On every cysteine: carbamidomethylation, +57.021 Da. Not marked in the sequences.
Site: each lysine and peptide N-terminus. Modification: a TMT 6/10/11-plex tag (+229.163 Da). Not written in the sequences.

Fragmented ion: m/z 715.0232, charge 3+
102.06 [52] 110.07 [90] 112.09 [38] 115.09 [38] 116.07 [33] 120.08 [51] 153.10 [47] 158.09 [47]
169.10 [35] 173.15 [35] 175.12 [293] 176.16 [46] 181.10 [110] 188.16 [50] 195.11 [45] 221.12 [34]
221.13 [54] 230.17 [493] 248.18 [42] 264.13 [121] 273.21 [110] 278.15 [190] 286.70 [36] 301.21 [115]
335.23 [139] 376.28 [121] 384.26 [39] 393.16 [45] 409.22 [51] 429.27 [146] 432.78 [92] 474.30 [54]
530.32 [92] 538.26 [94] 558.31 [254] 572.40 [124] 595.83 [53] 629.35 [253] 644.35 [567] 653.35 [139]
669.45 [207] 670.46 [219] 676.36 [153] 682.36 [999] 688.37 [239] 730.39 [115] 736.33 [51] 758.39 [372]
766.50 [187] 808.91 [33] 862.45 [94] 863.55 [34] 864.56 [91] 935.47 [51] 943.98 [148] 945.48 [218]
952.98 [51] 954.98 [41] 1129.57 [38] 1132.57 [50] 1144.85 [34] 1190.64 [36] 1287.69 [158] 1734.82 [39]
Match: AQEAEPPKS[Phospho]EESFR (firm)
Modified residues: phosphorylation on S9 | Chemical formula: C84[13C]8H146N21[15N]2O33P | Theoretical neutral mass: 2142.0400 Da | Mass error: +3.6 ppm | Matched intensity: 57% | From protein: Protein unc-13 homolog A (Unc13a, Q4KUS2) | Protein's organism: Mus musculus | Observed mass: 2142.048 Da | Order not fixed by the main ion series: P6-E10, S12-F13
Labelled peaks: 175.12 y1, 409.22 y3, 538.26 y4, 301.21 b1, 429.27 b2, 558.31 b3, 629.35 b4, 758.39 b5, 158.09 y1-17, 736.33 y6-98, 1190.64 y8-98, 595.83 y8-98^2+, 1287.69 y9-98, 644.35 y9-98^2+, 808.91 y12-98^2+, 935.47 b7-17, 862.45 b12-98^2+, 273.21 a1, 530.32 a3, 730.39 a5, 682.36 prec-98^3+, 195.11 int(PP), 102.06 imm. E, 112.09 imm. R-17, 120.08 imm. F, 230.17 tag ion

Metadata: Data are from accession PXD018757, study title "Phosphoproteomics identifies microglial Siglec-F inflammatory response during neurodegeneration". Sample organism: Mus musculus. Sample conditions: method: TMT labelled, phosphopeptide enrichment, LC-MS/MS. For digestion, trypsin was used. Ion dissociation was performed by HCD.